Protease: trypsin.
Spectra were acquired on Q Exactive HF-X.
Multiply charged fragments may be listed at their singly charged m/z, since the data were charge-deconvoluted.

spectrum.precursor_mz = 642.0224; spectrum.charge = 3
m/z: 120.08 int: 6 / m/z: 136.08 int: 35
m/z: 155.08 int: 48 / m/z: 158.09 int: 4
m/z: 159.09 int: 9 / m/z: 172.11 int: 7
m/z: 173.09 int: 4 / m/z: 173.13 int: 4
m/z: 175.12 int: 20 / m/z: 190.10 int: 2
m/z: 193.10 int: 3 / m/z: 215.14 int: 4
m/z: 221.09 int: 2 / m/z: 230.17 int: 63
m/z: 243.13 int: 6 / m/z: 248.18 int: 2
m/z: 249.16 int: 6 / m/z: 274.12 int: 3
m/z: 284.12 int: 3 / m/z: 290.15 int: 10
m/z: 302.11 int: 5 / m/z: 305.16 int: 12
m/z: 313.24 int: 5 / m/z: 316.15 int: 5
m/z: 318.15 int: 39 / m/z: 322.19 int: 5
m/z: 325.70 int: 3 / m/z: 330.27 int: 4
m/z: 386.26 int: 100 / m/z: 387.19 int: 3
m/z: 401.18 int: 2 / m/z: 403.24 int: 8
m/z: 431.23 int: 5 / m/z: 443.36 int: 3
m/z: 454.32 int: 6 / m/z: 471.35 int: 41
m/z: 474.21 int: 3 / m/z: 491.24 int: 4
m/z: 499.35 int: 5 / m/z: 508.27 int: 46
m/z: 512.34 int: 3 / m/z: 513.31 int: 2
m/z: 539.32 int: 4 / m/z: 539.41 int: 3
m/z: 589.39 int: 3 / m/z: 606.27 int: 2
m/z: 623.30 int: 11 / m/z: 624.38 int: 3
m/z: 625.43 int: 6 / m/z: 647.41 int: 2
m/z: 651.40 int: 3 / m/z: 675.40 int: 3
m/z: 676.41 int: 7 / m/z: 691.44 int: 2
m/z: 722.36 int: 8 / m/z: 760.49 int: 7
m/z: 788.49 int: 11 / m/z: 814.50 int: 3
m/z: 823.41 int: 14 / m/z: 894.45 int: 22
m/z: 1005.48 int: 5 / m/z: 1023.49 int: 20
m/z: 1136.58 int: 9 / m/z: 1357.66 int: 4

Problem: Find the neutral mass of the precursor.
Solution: M = (m/z − 1.00728) × 3 = 1923.045 Da.

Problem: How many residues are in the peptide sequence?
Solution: Length: 14 residues.

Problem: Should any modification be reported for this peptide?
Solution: The answer is yes: a TMT 6/10/11-plex tag on K2.

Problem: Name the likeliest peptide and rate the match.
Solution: LK[TMT6plex]PGYLEATVDWFR
ID confidence: secure

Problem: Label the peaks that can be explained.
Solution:
230.17  whole tag
155.08  int(PG)
508.27  y3
471.35  b2
318.15  int(PGY)
136.08  imm Y
894.45  y7
1023.49  y8
175.12  y1
823.41  y6
305.16  y2-NH3
623.30  y4
788.49  b5
1136.58  y9
159.09  imm W
722.36  y5
760.49  a5
625.43  b4
120.08  imm F
454.32  b2-NH3
243.13  int(LE)
431.23  int(PGYL)
302.11  int(DW)
1005.48  y8-H2O
316.15  int(TVD)
322.19  y2
491.24  y3-NH3
158.09  y1-NH3
173.09  int(AT)
215.14  int(LE-CO)
274.12  int(DW-CO)
193.10  int(GY-CO)
443.36  a2
387.19  int(ATVD)
512.34  int(K[TMT6plex]PG)
675.40  int(K[TMT6plex]PGY)
606.27  y4-NH3
401.18  int(VDW)
221.09  int(GY)

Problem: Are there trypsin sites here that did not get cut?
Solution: None.

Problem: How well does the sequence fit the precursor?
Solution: Calculated m/z 642.0225 implies an error of -0.2 ppm.